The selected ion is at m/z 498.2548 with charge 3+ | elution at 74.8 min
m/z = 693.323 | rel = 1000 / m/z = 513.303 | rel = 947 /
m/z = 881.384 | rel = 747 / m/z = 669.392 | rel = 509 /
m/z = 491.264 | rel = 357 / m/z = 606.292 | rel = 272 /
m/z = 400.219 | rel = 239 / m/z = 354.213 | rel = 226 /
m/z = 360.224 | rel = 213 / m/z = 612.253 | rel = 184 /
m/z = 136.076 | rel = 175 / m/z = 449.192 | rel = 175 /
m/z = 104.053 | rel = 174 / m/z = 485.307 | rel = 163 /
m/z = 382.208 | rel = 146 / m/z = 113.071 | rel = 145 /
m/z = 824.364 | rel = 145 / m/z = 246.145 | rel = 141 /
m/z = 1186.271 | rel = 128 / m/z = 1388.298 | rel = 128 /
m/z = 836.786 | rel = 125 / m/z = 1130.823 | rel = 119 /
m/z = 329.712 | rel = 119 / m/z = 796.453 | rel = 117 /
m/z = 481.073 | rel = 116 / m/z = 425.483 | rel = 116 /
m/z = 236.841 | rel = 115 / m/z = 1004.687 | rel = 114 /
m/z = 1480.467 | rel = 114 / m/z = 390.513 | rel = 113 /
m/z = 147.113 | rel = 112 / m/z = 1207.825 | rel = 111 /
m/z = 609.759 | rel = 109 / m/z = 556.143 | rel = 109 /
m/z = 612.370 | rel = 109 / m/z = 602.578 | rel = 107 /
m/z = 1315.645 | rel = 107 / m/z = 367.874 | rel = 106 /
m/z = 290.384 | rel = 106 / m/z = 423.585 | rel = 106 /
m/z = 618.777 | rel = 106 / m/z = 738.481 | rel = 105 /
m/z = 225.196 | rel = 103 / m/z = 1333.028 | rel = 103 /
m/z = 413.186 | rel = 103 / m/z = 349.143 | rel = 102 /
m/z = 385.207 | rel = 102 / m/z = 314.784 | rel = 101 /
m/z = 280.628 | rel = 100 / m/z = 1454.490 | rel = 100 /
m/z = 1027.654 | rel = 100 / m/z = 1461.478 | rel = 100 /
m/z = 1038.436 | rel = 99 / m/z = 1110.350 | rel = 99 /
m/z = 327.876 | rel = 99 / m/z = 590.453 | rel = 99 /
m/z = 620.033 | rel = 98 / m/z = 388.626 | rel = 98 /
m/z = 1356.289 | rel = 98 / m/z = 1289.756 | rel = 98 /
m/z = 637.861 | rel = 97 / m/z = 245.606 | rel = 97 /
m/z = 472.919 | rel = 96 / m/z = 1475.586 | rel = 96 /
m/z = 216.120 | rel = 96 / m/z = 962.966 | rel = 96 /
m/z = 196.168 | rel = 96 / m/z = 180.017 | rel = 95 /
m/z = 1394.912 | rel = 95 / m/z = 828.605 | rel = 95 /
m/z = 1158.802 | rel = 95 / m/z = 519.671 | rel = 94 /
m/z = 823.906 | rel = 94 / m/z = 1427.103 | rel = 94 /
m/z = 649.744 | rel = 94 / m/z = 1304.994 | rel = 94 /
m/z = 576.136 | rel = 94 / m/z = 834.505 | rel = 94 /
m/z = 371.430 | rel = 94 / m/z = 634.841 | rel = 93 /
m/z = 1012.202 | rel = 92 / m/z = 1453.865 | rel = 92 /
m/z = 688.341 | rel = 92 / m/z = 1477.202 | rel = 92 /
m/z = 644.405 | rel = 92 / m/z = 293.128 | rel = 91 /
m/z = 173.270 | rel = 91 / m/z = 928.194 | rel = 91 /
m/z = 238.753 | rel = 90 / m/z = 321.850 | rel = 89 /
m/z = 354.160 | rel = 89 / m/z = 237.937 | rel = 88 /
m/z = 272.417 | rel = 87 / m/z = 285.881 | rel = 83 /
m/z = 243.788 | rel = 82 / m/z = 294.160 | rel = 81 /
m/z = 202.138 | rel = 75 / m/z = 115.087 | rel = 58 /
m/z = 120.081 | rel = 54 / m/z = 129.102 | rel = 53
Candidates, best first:
* KGVDIVGMSDMGGVK (99%)
Modifications: none
Chemical formula: C62H109N17O21S2
Calculated monoisotopic mass: 1491.7425 Da
Bonds covered: 9 of 14
From protein: Uncharacterized protein (CHLRE_05g233050v5, A8JG73)
Residues: 14-28
Order taken from the database: K1-D4, G12-V14
Peaks accounted for: 147.113 (y1), 360.224 (y4), 491.264 (y5), 606.292 (y6), 693.323 (y7), 824.364 (y8), 881.384 (y9), 400.219 (b4), 513.303 (b5), 612.370 (b6), 669.392 (b7), 129.102 (y1-H2O), 382.208 (b4-H2O), 485.307 (a5), 385.207 (internal-GVDI), 104.053 (immonium M)

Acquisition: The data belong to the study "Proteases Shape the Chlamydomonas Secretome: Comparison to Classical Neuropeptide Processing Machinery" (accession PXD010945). Source species: Chlamydomonas reinhardtii. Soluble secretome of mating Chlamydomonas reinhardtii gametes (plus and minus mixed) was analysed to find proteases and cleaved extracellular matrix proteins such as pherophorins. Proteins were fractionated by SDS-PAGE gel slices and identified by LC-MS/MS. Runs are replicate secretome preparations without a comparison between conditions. The sample: material: soluble secretome of mating gametes; extract: SDS-PAGE gel slice, tryptic digest. Digestion protease: trypsin. Spectrometer: Orbitrap Fusion.